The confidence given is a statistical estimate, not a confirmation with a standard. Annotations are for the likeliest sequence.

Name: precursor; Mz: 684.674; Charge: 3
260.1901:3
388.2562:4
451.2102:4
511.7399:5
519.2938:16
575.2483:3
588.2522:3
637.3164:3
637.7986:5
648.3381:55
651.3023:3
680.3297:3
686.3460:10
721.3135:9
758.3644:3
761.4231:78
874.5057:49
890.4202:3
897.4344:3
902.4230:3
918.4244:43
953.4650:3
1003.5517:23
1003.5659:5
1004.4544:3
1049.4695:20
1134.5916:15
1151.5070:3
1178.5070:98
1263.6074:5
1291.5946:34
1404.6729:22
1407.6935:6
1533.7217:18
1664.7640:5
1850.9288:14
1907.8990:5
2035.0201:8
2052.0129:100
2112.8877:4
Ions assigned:
2052.0129,prec
1178.5070,b9
761.4231,y6
648.3381,y5
874.5057,y7
918.4244,b7
1291.5946,b10
1003.5517,y8
1404.6729,b11
1049.4695,b8
1533.7217,b12
519.2938,y4
1134.5916,y9
1664.7640,b13
388.2562,y3
953.4650,b15²⁺
758.3644,b12-H2O²⁺
575.2483,b5
588.2522,internal DEEK[hydroxyisobutyryl]
Peptide: AMKDEEK[hydroxyisobutyryl]MEILEMQLK (highly likely)
Formula: C87H150N20O30S3 | Explained intensity: 85% | Bonds covered: 9 of 15 | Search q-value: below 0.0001 | Protein match: Tropomyosin alpha-4 chain (Tpm4, Q6IRU2) | Protein positions: 98-113 | Taxon: Mus musculus | Order taken from the database: A1-E5, E6-K7, Q14-L15

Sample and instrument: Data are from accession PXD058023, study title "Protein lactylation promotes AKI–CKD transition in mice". Sample organism: Mus musculus. Recorded for this sample: material: kidney. The sample was digested using trypsin. Mass spectrometer: timsTOF Pro. Fragment peaks have been charge-reduced to 1+ wherever their charge could be determined.